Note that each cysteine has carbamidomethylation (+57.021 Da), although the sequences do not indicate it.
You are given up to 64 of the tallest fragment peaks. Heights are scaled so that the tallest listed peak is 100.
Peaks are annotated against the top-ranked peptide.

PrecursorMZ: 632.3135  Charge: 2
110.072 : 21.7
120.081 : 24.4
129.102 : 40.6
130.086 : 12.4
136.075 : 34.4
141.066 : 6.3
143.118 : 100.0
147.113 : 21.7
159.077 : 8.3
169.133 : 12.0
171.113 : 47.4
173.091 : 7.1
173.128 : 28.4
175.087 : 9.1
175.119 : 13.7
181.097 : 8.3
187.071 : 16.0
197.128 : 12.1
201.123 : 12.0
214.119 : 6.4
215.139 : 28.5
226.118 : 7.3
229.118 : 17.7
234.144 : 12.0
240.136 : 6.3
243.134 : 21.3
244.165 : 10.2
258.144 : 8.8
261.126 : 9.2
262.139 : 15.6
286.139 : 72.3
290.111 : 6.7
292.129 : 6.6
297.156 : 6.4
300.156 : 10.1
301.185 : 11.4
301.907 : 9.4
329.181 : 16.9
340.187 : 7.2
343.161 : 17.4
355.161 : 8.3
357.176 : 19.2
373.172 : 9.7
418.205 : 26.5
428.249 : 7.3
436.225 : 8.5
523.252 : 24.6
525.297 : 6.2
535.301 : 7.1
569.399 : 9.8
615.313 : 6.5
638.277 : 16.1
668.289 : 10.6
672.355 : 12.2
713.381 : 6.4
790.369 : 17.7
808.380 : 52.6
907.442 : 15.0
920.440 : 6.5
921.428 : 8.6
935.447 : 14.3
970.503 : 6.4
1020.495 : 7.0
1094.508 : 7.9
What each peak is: 129.102: y1-H2O; 130.086: y1-NH3; 143.118: a2; 147.113: y1; 159.077: int. DA-CO; 171.113: b2; 187.071: int. DA; 201.123: int. ID-CO; 229.118: int. ID; 234.144: y2; 258.144: a3; 286.139: b3; 290.111: int. SW[Oxidation]; 300.156: int. IDA; 329.181: a4; 343.161: int. DAVG; 357.176: b4; 373.172: int. GLDS; 418.205: y3-H2O; 436.225: y3; 523.252: y4; 638.277: y5; 790.369: y7-H2O; 808.380: y7; 907.442: y8
Candidate: GIDAVGLDSW[Oxidation]SK (prob. 90%)
Modified residues: oxidation on W10
Molecular formula: C55H86N14O20
Calculated monoisotopic mass: 1262.6143 Da
Precursor error: -1.5 ppm
Bonds covered: 9 of 11
Precursor neutral mass: 1262.612 Da

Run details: The peptides come from proteins digested with trypsin. Which instrument and fragmentation? Q Exactive and HCD.